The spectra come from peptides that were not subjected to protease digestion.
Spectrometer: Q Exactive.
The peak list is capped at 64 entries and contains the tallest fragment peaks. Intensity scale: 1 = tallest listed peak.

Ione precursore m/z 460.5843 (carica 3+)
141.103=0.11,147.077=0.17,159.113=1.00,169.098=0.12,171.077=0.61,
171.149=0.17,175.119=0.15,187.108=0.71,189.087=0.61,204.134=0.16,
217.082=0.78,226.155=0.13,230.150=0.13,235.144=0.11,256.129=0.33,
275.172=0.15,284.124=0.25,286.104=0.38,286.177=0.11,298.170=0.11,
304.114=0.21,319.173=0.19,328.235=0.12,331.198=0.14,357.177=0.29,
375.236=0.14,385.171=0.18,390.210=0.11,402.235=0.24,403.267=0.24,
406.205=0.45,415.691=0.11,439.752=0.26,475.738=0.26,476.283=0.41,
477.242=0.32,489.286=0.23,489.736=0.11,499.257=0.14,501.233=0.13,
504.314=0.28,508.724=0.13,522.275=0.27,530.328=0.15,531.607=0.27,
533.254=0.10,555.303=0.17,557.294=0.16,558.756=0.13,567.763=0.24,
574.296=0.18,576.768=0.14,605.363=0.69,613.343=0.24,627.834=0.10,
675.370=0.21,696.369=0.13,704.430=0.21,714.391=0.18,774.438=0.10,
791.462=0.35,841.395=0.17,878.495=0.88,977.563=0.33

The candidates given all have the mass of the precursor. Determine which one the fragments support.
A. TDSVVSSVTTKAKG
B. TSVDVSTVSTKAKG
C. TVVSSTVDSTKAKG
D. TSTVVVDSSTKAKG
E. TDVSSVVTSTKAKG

TDSVVSSVTTKAKG, candidate A. The counts of b and y ions that match are 13 for A, 10 for B, 4 for C, 5 for D and 8 for E.

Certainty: 0.99
Peak assignments: 204.134 -> y2, 275.172 -> y3, 403.267 -> y4, 504.314 -> y5, 605.363 -> y6, 704.430 -> y7, 791.462 -> y8, 878.495 -> y9, 439.752 -> y9^2, 977.563 -> y10, 489.286 -> y10^2, 217.082 -> b2, 304.114 -> b3, 187.108 -> y2-17, 774.438 -> y8-17, 286.104 -> b3-18, 385.171 -> b4-18, 189.087 -> a2, 230.150 -> internal TK, 286.177 -> internal SVV, 328.235 -> internal KAK, 331.198 -> internal TTK, 402.235 -> internal TTKA